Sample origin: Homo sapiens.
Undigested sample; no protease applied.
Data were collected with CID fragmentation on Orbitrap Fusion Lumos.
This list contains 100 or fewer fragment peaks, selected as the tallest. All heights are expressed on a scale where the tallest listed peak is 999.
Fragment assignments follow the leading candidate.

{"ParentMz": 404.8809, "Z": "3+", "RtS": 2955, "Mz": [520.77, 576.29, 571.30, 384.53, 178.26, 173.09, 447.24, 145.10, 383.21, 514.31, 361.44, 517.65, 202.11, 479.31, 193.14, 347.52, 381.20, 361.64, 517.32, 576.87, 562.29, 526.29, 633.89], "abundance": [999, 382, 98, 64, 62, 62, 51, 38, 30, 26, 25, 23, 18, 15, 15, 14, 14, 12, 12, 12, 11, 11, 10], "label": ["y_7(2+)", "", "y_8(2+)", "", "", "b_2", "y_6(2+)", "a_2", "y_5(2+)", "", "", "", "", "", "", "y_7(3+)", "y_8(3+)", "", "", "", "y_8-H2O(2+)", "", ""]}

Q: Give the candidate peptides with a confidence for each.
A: ATFQFRTRW, very high